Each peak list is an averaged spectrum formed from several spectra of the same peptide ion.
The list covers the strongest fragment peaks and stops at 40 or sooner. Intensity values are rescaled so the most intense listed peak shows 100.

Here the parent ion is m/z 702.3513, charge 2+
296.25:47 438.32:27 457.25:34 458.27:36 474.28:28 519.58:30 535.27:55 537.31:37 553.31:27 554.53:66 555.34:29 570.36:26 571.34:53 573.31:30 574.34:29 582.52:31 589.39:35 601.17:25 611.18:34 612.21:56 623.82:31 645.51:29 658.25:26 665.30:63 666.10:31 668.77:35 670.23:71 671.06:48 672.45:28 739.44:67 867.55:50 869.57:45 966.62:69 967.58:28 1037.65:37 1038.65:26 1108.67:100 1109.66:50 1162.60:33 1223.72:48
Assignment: GPSPPVGFQVAANY [very strong]
Elemental formula: C65H94N16O19
Calculated monoisotopic mass: 1402.6881 Da
Explained intensity: 46%
Cleavages seen: 7 of 13
From protein: Peptidyl-prolyl cis-trans isomerase FKBP16-3, chloroplastic (FKBP16-3, O22870)
Species: Arabidopsis thaliana
Peak labels: {"296.25": "y2", "438.32": "y4", "535.27": "b6", "537.31": "y5", "665.30": "y6", "666.10": "y6 M+1", "739.44": "b8", "867.55": "b9", "869.57": "y8", "966.62": "b10", "967.58": "b10 M+1", "1037.65": "b11", "1038.65": "b11 M+1", "1108.67": "b12", "1109.66": "b12 M+1", "1162.60": "y11"}

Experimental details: Sample species: Arabidopsis thaliana. Fragmentation | CID. Fragment masses are of low resolution, good to about 0.5 m/z.